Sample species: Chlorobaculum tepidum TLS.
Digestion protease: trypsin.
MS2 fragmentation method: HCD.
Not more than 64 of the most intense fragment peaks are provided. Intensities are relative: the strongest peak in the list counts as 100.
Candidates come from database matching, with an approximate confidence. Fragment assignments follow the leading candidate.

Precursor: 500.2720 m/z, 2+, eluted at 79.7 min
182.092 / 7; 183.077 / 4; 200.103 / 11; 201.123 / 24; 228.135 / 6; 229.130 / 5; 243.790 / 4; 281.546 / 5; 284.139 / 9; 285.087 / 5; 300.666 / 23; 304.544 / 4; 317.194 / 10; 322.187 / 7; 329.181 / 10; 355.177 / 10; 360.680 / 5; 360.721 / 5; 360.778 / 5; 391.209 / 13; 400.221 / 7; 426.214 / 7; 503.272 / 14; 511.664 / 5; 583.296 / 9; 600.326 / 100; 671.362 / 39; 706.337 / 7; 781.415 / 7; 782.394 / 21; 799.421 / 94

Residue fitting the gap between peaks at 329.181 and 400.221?
A gap of 71.040 fits alanine (A), residue mass 71.037.

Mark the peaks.
317.194: y3; 503.272: y4; 600.326: y5; 300.666: y5²⁺; 671.362: y6; 799.421: y7; 201.123: b2; 329.181: b3; 400.221: b4; 229.130: y2-NH3; 583.296: y5-NH3; 782.394: y7-NH3; 200.103: QA internal; 228.135: VQ internal; 284.139: PW internal; 355.177: APW internal; 426.214: APWA internal

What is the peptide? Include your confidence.
TVQAPWAAR (prob. 0.99)

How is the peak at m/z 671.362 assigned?
The peak at m/z 671.362 comes from y6, that is, the last 6 residues (APWAAR), charge 1+.

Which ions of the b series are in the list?
b2, b3 and b4.